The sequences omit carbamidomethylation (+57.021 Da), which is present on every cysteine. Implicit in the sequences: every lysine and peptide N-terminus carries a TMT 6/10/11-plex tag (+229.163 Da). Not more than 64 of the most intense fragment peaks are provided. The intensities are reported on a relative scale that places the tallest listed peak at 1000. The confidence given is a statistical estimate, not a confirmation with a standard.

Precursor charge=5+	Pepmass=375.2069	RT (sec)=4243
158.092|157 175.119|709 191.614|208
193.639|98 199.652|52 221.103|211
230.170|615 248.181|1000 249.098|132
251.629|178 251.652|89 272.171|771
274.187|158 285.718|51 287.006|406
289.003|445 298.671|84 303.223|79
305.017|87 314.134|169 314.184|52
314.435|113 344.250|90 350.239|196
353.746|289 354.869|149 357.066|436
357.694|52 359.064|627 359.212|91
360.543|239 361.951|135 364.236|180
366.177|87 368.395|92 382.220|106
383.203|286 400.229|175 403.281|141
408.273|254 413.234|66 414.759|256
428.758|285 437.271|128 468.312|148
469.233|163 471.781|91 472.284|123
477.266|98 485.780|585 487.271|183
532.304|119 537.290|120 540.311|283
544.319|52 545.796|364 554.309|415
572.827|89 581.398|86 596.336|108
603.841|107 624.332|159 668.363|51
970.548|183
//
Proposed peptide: RVLEENHVEHQPR
Conf.: confident
PTMs: only the fixed ones
Molecular formula: C77[13C]4H131N26[15N]O24
Monoisotopic mass: 1870.9965 Da
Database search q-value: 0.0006
Taxon: Homo sapiens
Neutral mass: 1870.998 Da
Peak assignments: 158.092 [y1-NH3], 175.119 [y1], 193.639 [b1++], 230.170 [intact tag], 272.171 [y2], 364.236 [b4++], 366.177 [internal-HVE], 382.220 [y3-H2O], 383.203 [y6++], 400.229 [y3], 428.758 [b5++], 468.312 [b2-NH3], 477.266 [b6-NH3++], 485.780 [b6++], 537.290 [y4], 545.796 [b7-NH3++], 554.309 [b7++], 581.398 [b3-NH3], 603.841 [b8++], 668.363 [b9++], 970.548 [b6]

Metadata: The specimen is from Homo sapiens. Digestion of the proteins employed trypsin. Recorded with HCD fragmentation (instrument: Q Exactive).